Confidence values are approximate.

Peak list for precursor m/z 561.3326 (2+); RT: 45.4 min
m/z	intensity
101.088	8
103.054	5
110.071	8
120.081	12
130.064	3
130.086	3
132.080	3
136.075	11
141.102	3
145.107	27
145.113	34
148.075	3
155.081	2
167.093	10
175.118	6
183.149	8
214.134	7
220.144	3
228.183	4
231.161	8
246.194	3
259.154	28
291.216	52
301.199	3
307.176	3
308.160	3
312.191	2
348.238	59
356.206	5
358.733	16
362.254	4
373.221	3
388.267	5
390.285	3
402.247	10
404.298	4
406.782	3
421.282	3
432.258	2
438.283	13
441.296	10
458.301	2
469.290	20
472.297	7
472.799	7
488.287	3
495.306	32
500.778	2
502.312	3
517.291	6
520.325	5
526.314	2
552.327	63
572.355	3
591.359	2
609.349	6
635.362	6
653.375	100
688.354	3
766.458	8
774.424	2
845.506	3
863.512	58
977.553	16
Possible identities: {"[iTRAQ4plex]-NPITGFGK[iTRAQ4plex]": "99%"}
Modifications: an iTRAQ 4-plex tag on the N-terminus and an iTRAQ 4-plex tag on K8 | Precursor mass error: +2.0 ppm | Bonds covered: 7 of 7 | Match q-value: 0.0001 | Observed mass: 1120.651 Da | Order taken from the database: none
Peak annotations:
y5: 653.375
y4: 552.327
y2: 348.238
y7: 863.512
y1: 291.216
y3: 495.306
b1: 259.154
b3: 469.290
imm F: 120.081
a3: 441.296
y6: 766.458
a1: 231.161
y5-H2O: 635.362
b5-H2O: 609.349
b2: 356.206
y7-H2O: 845.506
y7++: 432.258
b6: 774.424
internal PIT: 312.191

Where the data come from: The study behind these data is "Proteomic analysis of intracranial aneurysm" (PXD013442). Sample origin: Homo sapiens. Experimental condition: material: brain vessel tissue; groups in itraq mix: control and three intracranial aneurysm subgroups (pooled). The protease used was trypsin. Mass spectrometer LTQ Orbitrap, fragmentation HCD.